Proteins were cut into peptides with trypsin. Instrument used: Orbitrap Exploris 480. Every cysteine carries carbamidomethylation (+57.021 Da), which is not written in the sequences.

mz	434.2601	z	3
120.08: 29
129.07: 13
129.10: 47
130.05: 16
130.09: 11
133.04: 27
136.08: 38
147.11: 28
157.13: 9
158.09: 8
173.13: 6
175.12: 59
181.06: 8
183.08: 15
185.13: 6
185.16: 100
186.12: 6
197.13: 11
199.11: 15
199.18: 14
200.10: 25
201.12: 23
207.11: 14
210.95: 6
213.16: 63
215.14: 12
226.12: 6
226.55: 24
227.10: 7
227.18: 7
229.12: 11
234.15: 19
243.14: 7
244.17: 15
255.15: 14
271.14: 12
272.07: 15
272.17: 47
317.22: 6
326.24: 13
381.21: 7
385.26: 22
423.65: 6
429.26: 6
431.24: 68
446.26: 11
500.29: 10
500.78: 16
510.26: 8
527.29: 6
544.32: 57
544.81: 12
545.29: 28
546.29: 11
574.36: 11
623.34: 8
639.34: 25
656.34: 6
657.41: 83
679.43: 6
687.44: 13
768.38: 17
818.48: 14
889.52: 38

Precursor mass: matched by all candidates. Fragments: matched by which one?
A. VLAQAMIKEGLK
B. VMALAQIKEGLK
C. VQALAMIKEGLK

A

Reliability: 99%
Interpreted peaks: y1-H2O 129.10, y1-NH3 130.09, y1 147.11, a2 185.16, b2 213.16, int AQA 271.14, y3 317.22, y4 446.26, y9-H2O 2+ 500.29, y9-NH3 2+ 500.78, y10 2+ 544.81, y5 574.36, y6 687.44, y7 818.48, y8 889.52